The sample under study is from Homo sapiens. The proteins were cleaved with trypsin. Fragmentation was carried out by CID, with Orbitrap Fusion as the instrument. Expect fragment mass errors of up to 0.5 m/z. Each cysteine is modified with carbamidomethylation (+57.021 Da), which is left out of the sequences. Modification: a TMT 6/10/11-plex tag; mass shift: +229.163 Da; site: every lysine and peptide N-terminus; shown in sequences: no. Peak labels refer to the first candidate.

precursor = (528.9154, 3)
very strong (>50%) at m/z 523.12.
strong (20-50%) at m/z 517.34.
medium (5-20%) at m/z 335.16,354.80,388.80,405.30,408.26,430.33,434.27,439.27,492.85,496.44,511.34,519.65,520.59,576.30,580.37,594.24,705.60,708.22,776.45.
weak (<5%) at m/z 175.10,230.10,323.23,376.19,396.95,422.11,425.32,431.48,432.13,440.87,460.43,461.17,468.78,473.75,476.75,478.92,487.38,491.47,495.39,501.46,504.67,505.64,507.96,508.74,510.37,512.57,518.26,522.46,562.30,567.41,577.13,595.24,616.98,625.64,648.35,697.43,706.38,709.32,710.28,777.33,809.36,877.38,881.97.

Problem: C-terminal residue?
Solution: Arginine (R).

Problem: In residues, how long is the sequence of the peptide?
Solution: Number of residues: 12.

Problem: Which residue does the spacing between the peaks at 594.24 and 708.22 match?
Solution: Gap: 113.98 | Match: asparagine (N) | Residue mass: 114.04

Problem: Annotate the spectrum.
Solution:
  175.10 y1+ +R
  335.16 y2+ +C
  434.27 y3+ +V
  594.24 y4+ +C
  708.22 y5+ +N
  809.36 y6+ +T
  405.30 y6++
  440.87 y7++ +A
  648.35 b4+
  776.45 b6+ +GA
  388.80 b6++
  439.27 b7++ +T
  496.44 b8++ +N
  576.30 b9++ or y4-H2O+
  523.12 precursor-H2O+++
  595.24 y4+ isotope
  709.32 y5+ isotope
  777.33 b6+ isotope

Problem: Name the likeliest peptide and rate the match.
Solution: TTSEGATNCVCR (almost certain, 99%)

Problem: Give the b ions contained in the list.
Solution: b4, b6, b7 and b8.

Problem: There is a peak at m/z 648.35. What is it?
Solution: The annotation at m/z 648.35 is b4+, which stands for the first 4 residues (TTSE), charge 1+.

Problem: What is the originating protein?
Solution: Ephrin type-B receptor 2 (EPHB2, P29323), residues 295 to 306.